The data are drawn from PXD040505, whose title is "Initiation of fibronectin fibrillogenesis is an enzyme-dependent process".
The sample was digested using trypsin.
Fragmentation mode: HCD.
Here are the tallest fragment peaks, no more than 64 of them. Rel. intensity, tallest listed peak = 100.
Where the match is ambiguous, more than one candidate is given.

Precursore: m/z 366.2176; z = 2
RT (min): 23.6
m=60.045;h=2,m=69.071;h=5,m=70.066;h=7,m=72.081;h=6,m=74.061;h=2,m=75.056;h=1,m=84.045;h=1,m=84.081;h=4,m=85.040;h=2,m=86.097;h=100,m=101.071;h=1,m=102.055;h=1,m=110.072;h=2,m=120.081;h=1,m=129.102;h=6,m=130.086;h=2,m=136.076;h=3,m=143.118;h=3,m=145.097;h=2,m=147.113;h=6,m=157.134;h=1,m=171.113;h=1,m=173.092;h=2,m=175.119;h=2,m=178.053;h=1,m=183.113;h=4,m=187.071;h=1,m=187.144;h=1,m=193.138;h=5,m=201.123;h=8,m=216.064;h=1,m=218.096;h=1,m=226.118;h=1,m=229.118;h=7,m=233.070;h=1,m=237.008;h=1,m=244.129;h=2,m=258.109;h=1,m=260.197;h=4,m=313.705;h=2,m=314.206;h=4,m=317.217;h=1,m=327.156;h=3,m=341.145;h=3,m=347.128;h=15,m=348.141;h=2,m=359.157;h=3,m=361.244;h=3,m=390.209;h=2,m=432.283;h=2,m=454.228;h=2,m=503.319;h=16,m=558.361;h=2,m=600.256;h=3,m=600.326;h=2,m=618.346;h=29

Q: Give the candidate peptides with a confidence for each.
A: IDAATLK (0.98)

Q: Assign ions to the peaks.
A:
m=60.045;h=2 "unknown",m=69.071;h=5 "unknown",m=70.066;h=7 "unknown",m=72.081;h=6 "unknown",m=74.061;h=2 "immonium T",m=75.056;h=1 "unknown",m=84.045;h=1 "unknown",m=84.081;h=4 "immonium K-NH3",m=85.040;h=2 "unknown",m=86.097;h=100 "immonium L/I",m=101.071;h=1 "unknown",m=102.055;h=1 "unknown",m=110.072;h=2 "unknown",m=120.081;h=1 "unknown",m=129.102;h=6 "y1-H2O",m=130.086;h=2 "y1-NH3",m=136.076;h=3 "unknown",m=143.118;h=3 "unknown",m=145.097;h=2 "internal-AT-CO",m=147.113;h=6 "y1",m=157.134;h=1 "unknown",m=171.113;h=1 "unknown",m=173.092;h=2 "internal-AT",m=175.119;h=2 "unknown",m=178.053;h=1 "unknown",m=183.113;h=4 "unknown",m=187.071;h=1 "internal-DA",m=187.144;h=1 "unknown",m=193.138;h=5 "unknown",m=201.123;h=8 "a2",m=216.064;h=1 "unknown",m=218.096;h=1 "unknown",m=226.118;h=1 "internal-AAT-H2O",m=229.118;h=7 "b2",m=233.070;h=1 "unknown",m=237.008;h=1 "unknown",m=244.129;h=2 "internal-AAT",m=258.109;h=1 "internal-DAA",m=260.197;h=4 "y2",m=313.705;h=2 "unknown",m=314.206;h=4 "unknown",m=317.217;h=1 "unknown",m=327.156;h=3 "unknown",m=341.145;h=3 "unknown",m=347.128;h=15 "unknown",m=348.141;h=2 "unknown",m=359.157;h=3 "internal-DAAT",m=361.244;h=3 "y3",m=390.209;h=2 "unknown",m=432.283;h=2 "y4",m=454.228;h=2 "b5-H2O",m=503.319;h=16 "y5",m=558.361;h=2 "unknown",m=600.256;h=3 "unknown",m=600.326;h=2 "unknown",m=618.346;h=29 "y6"

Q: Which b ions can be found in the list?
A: b2.